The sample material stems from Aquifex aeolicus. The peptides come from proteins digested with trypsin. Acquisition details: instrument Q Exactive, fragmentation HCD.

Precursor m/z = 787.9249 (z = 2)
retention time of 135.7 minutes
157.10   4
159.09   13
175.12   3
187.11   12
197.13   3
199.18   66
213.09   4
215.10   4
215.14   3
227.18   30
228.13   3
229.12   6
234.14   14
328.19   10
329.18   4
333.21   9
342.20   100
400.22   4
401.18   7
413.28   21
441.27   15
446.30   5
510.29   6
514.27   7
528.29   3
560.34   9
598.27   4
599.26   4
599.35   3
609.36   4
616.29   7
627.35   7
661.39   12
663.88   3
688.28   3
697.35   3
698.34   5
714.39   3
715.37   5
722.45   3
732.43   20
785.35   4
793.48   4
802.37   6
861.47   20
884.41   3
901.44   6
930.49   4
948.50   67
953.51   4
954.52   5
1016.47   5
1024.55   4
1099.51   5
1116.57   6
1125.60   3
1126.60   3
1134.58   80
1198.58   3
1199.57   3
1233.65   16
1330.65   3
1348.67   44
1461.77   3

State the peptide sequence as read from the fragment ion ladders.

Precursor neutral mass is 1573.835 Da (m/z 787.9249, charge state 2+).

Start at 19.018 (water plus a proton) and follow the y series from the C-terminus:
y2 234.14: +215.12 = maybe K + S; order not shown
y3 333.21: +99.07 = V
y4 446.30: +113.09 = L/I
y5 560.34: +114.04 = N
y6 661.39: +101.05 = T
y7 732.43: +71.04 = A
y8 861.47: +129.04 = E
y9 948.50: +87.03 = S
y10 1134.58: +186.08 = W
y11 1233.65: +99.07 = V
y12 1348.67: +115.02 = D
y13 1461.77: +113.10 = L/I
Last y -> MH+ (whole peptide): 113.07 = L/I

b series, N-terminal end first, starting from the mass of a proton (1.007):
b2 227.18: +226.17 = perhaps L/I + L/I
b3 342.20: +115.02 = D
b4 441.27: +99.07 = V
b5 627.35: +186.08 = W

These steps get as far as LLDVWSEATNLV(215.12 Da), leaving the gaps open. L is written for L/I.

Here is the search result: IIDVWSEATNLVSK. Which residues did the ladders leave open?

215.12 Da is SK, whose residues add up to 215.127.
Peptide mass: 1573.835 Da (calculated).

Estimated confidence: secure, 99%
Annotation:
| m/z | ion |
|---|---|
| 159.09 | imm W |
| 187.11 | int. VS |
| 199.18 | a2 |
| 215.10 | int. DV |
| 227.18 | b2 |
| 228.13 | int. NL |
| 229.12 | int. ID |
| 234.14 | y2 |
| 328.19 | int. IDV |
| 329.18 | int. TNL |
| 333.21 | y3 |
| 342.20 | b3 |
| 400.22 | int. ATNL |
| 401.18 | int. DVW |
| 413.28 | a4 |
| 441.27 | b4 |
| 446.30 | y4 |
| 514.27 | int. IDVW |
| 560.34 | y5 |
| 599.35 | a5 |
| 627.35 | b5 |
| 661.39 | y6 |
| 732.43 | y7 |
| 861.47 | y8 |
| 930.49 | y9-H2O |
| 948.50 | y9 |
| 1116.57 | y10-H2O |
| 1134.58 | y10 |
| 1233.65 | y11 |
| 1348.67 | y12 |
| 1461.77 | y13 |